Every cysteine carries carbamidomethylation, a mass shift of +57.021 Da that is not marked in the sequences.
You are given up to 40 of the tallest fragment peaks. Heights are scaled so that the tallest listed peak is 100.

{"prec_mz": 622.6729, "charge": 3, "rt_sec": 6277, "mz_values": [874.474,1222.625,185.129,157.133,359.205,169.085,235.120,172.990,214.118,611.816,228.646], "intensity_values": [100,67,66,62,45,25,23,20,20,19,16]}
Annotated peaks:
y_3 +PSR 359.205
y_8 874.474
y_11 +PHN 1222.625
y_11^2 611.816
b_2 +LA 185.129
a_2 157.133
internal VN 214.118
internal PH 235.120
First choice: LAVVNFPHNPTGFIPSR
ID confidence: very likely
Could also be: none close
Mods: none | Precursor error: +1.1 ppm | Bonds covered: 4 of 16 | Taxon: Chlamydomonas reinhardtii | Stretches of unproven order: L1-A2, V3-F6, P7-N9, P10-I14, P15-R17

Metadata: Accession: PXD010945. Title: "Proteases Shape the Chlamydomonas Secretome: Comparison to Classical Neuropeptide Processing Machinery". Source organism: Chlamydomonas reinhardtii. Experimental condition: material: soluble secretome of mating gametes; extract: SDS-PAGE gel slice, tryptic digest. Proteins were digested with trypsin. Recorded on Orbitrap Fusion.